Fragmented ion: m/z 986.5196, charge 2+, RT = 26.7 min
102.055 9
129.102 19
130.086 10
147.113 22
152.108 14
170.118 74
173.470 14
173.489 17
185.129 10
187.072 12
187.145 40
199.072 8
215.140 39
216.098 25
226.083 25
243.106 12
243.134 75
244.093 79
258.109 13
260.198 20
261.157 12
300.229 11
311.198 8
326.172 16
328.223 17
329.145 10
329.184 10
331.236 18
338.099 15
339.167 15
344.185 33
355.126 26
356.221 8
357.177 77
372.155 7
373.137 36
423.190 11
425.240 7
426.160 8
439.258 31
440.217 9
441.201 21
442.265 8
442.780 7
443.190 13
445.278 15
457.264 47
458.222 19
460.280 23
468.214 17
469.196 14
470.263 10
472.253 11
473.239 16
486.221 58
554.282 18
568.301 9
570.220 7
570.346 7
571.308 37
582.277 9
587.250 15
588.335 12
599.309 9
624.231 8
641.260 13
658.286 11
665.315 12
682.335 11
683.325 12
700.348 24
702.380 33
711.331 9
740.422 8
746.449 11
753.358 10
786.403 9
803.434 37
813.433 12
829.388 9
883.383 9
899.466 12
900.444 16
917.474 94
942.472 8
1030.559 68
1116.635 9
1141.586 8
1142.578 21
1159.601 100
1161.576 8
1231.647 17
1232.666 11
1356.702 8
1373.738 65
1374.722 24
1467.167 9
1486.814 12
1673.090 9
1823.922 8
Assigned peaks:
- 147.113: y1+
- 260.198: y2+
- 331.236: y3+
- 460.280: y4+
- 588.335: y5+
- 702.380: y6+
- 803.434: y7+
- 917.474: y8+
- 1030.559: y9+
- 1159.601: y10+
- 1373.738: y11+
- 1486.814: y12+
- 243.134: b2+
- 357.177: b3+
- 486.221: b4+
- 599.309: b5+
- 813.433: b6+
- 942.472: b7+
- 129.102: y1-H2O+
- 130.086: y1-NH3+
- 442.265: y4-H2O+
- 571.308: y5-NH3+
- 786.403: y7-NH3+
- 899.466: y8-H2O+
- 900.444: y8-NH3+
- 1141.586: y10-H2O+
- 1142.578: y10-NH3+
- 1356.702: y11-NH3+
- 339.167: b3-H2O+
- 468.214: b4-H2O+
- 469.196: b4-NH3+
- 582.277: b5-NH3+
- 215.140: a2+
- 329.184: a3+
- 185.129: int(AL)
- 216.098: int(NT)
- 226.083: int(EN-H2O)
- 244.093: int(EN)
- 258.109: int(QE)
- 300.229: int(LK(+86.04)-CO)
- 326.172: int(K(+86.04)E-H2O)
- 328.223: int(LK(+86.04))
- 329.145: int(QEA)
- 344.185: int(K(+86.04)E)
- 355.126: int(ENE-H2O)
- 372.155: int(NQE)
- 373.137: int(ENE)
- 439.258: int(ELK(+86.04)-H2O)
- 443.190: int(NQEA)
- 457.264: int(ELK(+86.04))
- 102.055: imm. E
Proposed peptides:
- IENELK(+86.04)EINTNQEALK: 90%
Modified residues: hydroxyisobutyrylation on K6
Formula: C84H142N22O32
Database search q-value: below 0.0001
Protein match: V-type proton ATPase 116 kDa subunit a 1 (Atp6v0a1, Q9Z1G4)
Location: 104-119
Species: Mus musculus
Neutral mass: 1971.025 Da

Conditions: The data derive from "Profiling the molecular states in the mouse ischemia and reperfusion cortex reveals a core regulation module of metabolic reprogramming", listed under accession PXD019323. The specimen is from Mus musculus. Proteolytic enzyme: trypsin. Data were collected with HCD fragmentation on Q Exactive Plus.